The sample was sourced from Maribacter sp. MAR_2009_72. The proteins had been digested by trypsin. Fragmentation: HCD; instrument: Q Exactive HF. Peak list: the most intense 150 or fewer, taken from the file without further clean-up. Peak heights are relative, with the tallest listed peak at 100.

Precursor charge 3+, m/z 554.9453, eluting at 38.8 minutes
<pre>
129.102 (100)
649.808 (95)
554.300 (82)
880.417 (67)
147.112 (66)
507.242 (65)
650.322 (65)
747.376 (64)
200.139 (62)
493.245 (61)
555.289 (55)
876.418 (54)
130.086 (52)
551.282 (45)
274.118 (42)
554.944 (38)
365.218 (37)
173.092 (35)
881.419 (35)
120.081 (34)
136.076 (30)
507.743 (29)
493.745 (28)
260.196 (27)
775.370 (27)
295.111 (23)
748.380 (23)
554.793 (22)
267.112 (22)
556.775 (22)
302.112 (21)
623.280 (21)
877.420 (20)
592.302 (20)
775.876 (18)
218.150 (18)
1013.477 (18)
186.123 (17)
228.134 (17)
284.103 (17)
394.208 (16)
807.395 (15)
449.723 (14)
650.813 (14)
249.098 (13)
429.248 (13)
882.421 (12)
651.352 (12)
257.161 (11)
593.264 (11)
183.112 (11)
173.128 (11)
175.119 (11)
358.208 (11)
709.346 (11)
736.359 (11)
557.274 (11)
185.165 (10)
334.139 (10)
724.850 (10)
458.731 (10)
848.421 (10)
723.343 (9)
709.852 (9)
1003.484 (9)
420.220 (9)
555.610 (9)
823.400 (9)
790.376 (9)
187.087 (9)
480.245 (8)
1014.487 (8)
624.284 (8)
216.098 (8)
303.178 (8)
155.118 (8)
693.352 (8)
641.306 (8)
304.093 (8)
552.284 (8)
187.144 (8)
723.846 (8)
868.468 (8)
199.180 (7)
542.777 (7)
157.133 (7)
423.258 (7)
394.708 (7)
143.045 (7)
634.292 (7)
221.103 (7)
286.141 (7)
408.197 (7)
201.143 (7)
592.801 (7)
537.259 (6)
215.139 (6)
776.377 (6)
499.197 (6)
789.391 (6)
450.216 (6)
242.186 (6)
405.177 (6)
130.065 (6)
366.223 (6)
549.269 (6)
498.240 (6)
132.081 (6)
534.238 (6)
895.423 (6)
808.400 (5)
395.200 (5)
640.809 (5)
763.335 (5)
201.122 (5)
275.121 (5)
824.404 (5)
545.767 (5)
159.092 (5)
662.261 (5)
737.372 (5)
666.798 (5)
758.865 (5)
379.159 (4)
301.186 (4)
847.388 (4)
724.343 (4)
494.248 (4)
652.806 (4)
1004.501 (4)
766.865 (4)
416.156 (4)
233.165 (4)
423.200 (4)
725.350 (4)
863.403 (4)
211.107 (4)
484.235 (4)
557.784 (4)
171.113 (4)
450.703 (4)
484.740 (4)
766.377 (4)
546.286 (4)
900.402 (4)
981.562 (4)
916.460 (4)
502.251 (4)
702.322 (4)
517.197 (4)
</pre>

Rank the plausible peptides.
ITNRFDEHVADFAK
ID confidence: 99%

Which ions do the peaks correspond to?
120.081 -> immonium F, 129.102 -> y1-H2O, 130.086 -> y1-NH3, 147.112 -> y1, 171.113 -> int(VA), 183.112 -> y3++, 187.144 -> a2, 200.139 -> y2-H2O, 201.122 -> y2-NH3, 201.143 -> y2-H2O isotope, 215.139 -> b2, 216.098 -> int(TN), 218.150 -> y2, 286.141 -> int(VAD), 301.186 -> a3, 334.139 -> int(ADF), 365.218 -> y3, 366.223 -> y3 isotope, 394.208 -> y7++, 394.708 -> y7++ isotope, 405.177 -> int(ADFA), 423.200 -> int(HVAD), 449.723 -> y8-H2O++, 450.216 -> y8-NH3++, 458.731 -> y8++, 480.245 -> y4, 498.240 -> b8-H2O++, 507.242 -> b8++, 507.743 -> b8++ isotope, 549.269 -> precursor-NH3+++, 551.282 -> y5, 552.284 -> y5 isotope, 554.944 -> precursor+++, 556.775 -> b9++, 557.274 -> b9++ isotope, 640.809 -> b11-H2O++, 641.306 -> b11-H2O++ isotope, 649.808 -> b11++, 723.343 -> b12++, 723.846 -> b12++ isotope, 724.343 -> b12++ 2nd isotope, 724.850 -> y12++, 725.350 -> y12++ isotope, 747.376 -> b6, 748.380 -> b6 isotope, 758.865 -> b13++, 766.865 -> y13-NH3++, 775.370 -> y13++, 775.876 -> y13++ isotope, 776.377 -> y13++ 2nd isotope, 848.421 -> a7, 876.418 -> b7, 877.420 -> b7 isotope, 1013.477 -> b8, 1014.487 -> b8 isotope

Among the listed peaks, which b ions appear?
b2, b6, b7, b8, b9, b11, b12 and b13.

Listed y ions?
y1, y2, y3, y4, y5, y7, y8, y12 and y13.

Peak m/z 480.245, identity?
m/z 480.245 is identified as y4, representing the last 4 residues (DFAK), charge 1+.

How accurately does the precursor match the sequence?
Calculation gives m/z 554.9460, hence an error of -1.3 ppm.